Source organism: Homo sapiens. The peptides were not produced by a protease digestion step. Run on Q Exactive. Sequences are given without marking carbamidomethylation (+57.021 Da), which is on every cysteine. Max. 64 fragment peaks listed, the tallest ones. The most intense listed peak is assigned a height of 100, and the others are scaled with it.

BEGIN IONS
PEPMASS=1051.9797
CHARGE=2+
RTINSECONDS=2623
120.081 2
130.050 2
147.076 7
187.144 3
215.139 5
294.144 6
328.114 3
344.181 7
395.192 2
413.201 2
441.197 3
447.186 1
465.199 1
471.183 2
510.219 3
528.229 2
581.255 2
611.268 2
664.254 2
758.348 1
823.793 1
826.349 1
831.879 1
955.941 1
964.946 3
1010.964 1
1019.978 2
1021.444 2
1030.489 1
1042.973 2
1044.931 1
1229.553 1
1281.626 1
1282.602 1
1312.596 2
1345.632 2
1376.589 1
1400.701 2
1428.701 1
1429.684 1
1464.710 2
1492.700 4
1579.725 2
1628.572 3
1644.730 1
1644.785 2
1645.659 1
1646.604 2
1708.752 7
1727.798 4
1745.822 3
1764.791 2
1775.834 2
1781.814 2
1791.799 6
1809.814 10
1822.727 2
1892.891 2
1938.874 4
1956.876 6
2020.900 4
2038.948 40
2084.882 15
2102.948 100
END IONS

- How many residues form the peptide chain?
  17 residues.

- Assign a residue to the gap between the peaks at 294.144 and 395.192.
  It works out to 101.048, which fits threonine (T) (residue mass 101.048).

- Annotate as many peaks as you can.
  120.081 F immonium; 130.050 y1-NH3; 147.076 y1; 294.144 y2; 328.114 b3; 395.192 y3; 413.201 a4; 441.197 b4; 465.199 int FSET; 510.219 b5-H2O; 528.229 b5; 581.255 b6-H2O; 611.268 y5; 831.879 y13(2+); 1019.978 precursor-CH4SO(2+); 1030.489 b9; 1042.973 precursor-H2O(2+); 1229.553 y9; 1281.626 b11-CH4SO; 1312.596 y10-CH4SO; 1345.632 b11; 1376.589 y10; 1492.700 b12; 1579.725 b13; 1644.730 y13-H2O; 1708.752 b14; 1775.834 y14; 1781.814 a15; 1791.799 b15-H2O; 1809.814 b15; 1938.874 b16-H2O; 1956.876 b16; 2102.948 precursor

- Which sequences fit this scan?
  (-17.03)-QSELSAKM(+15.99)REWFSETFQ
Posterior probability: 99%
Other candidates: none

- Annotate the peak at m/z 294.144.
  The annotation at m/z 294.144 is y2, which stands for the last 2 residues (FQ), charge 1+.

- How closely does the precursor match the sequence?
  Calculated m/z: 1051.9780; error: +1.6 ppm.

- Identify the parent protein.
  Apolipoprotein C-I (APOC1, P02654), residues 57 to 73.